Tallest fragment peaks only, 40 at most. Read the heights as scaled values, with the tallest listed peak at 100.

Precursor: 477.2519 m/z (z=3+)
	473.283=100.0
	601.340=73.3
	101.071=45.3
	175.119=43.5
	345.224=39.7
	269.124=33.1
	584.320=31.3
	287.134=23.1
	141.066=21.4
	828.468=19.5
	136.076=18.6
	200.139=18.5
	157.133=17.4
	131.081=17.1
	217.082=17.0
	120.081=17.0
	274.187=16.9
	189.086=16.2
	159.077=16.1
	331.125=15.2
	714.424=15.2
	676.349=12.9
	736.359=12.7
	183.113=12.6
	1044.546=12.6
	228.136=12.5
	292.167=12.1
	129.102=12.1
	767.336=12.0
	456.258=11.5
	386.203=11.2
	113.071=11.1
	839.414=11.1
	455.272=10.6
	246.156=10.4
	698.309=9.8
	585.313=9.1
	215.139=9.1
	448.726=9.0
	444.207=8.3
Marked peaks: y4 473.283, y5 601.340, Imm-Q 101.071, y1 175.119, y3 345.224, b3-H2O 269.124, y5-NH3 584.320, b3 287.134, b2-H2O 141.066, y7 828.468, int. QV-CO 200.139, a2 131.081, int. SE 217.082, y2 274.187, int. SE-CO 189.086, b2 159.077, int. SEN 331.125, y6 714.424, y9 1044.546, int. QV 228.136, y4-NH3 456.258, b4 386.203, y4-H2O 455.272, b7-H2O 698.309, int. QVSE 444.207
First choice: GTQVSENLQQAVR [0.99]
Theoretical neutral mass: 1428.7321 Da | Explained intensity: 77% | Backbone bonds with an ion: 10 of 12 | Protein: Spore peptidoglycan hydrolase (BATR1942_18690, A0ABN3ZFU9) | Location: 108-120 | Residues whose order the peaks leave open: G1-T2, S5-E6

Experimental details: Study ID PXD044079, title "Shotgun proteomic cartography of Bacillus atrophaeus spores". Organism of origin: Bacillus atrophaeus ATCC 9372. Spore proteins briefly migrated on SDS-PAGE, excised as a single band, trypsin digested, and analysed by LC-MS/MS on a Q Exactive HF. Recorded for this sample: strain: ATCC 9372; material: spores; extract: SDS-PAGE single band, trypsin digest. Protein cleavage by trypsin. The instrument in this experiment was Q Exactive HF.